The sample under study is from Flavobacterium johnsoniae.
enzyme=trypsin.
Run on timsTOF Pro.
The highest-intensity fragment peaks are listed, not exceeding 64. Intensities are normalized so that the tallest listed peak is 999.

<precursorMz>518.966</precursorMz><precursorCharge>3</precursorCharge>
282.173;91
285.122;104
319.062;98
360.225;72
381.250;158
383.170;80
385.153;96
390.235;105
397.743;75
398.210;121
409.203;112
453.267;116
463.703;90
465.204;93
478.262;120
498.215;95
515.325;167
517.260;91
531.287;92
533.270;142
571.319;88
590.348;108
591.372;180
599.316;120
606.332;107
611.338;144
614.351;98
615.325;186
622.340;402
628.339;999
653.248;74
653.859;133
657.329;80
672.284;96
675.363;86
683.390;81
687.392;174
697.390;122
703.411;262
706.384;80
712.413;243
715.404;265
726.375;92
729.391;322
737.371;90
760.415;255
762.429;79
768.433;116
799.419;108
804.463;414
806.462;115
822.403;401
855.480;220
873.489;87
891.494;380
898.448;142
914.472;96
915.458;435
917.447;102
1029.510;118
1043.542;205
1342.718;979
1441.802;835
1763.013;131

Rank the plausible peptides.
IVVSIKDATPNGNVK (confidence 0.99)

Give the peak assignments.
y6 (628.34), y13 (1342.72), y14 (1441.80), y9 (915.46), y12 2+ (622.34), y7 (729.39), y14-H2O 2+ (712.41), y10 (1043.54), b4-H2O (381.25), y5 (531.29), internal-PNGN (383.17), y3 (360.23)

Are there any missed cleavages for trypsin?
It contains 1, located after K6.

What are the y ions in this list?
y3, y5, y6, y7, y9, y10, y12, y13 and y14.

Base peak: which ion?
The signal at m/z 628.339 corresponds to y6, namely the last 6 residues (PNGNVK), charge 1+.